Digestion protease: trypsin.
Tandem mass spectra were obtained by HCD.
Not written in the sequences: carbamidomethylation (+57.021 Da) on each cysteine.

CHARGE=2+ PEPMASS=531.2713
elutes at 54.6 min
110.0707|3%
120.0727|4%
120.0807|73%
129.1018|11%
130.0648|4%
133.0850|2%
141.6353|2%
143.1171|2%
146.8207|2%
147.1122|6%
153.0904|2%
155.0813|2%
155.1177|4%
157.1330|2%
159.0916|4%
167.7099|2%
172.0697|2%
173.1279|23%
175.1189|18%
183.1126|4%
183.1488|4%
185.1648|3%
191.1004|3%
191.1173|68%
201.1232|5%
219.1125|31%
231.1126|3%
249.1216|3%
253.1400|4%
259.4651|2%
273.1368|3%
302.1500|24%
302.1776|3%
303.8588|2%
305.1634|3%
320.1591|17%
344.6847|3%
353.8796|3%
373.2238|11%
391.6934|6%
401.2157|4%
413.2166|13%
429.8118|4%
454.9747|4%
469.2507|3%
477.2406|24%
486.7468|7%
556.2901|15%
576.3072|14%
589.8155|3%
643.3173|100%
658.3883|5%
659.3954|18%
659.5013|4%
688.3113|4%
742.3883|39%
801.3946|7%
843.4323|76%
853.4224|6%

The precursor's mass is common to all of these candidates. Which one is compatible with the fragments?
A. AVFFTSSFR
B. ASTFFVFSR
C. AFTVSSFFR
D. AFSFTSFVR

AFTVSSFFR, option C. Ion matches (b and y): 1 for A, 1 for B, 8 for C and 3 for D.

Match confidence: firm, 99%
Peak assignments:
175.1189: y(1)
469.2507: y(3)
556.2901: y(4)
643.3173: y(5)
742.3883: y(6)
843.4323: y(7)
219.1125: b(2)
320.1591: b(3)
305.1634: y(2)-NH3
413.2166: y(7)-H2O++
486.7468: y(8)-H2O++
302.1500: b(3)-H2O
401.2157: b(4)-H2O
191.1173: a(2)
173.1279: TV-CO internal
183.1126: TV-H2O internal
201.1232: TV internal
231.1126: FT-H2O internal
249.1216: FT internal
120.0807: imm. F